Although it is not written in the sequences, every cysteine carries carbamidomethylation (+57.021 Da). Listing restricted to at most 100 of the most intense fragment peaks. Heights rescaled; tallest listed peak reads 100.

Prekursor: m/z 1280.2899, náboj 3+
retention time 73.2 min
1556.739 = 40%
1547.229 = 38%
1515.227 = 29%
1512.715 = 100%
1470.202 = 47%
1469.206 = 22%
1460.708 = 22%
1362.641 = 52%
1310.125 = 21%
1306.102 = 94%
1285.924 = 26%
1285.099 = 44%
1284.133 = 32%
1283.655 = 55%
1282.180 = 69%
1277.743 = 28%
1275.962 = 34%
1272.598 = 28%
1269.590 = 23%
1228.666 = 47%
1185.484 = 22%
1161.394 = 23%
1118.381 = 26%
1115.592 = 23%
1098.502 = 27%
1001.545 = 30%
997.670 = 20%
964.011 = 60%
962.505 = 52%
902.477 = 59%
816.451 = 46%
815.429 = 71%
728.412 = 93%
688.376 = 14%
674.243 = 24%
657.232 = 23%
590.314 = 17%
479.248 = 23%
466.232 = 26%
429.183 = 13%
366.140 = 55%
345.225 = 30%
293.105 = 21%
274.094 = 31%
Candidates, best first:
  TSEDAAADYVQGVHNLSQYADYLVINVSSPNTAGLR (low, 60%)
Fragment matches: 345.225 is y3; 728.412 is y7; 815.429 is y8; 902.477 is y9; 1001.545 is y10; 1115.592 is y11; 1228.666 is y12; 1306.102 is b24++; 1362.641 is b25++; 1460.708 is b27-NH3++; 1469.206 is b27++; 1512.715 is b28++; 1547.229 is b29-H2O++

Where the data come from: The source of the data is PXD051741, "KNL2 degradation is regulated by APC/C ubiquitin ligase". Sample from Arabidopsis thaliana. The sample: extract: IgG bead affinity purification, in-gel tryptic digest. The digest was prepared with trypsin. Acquisition instrument: maXis.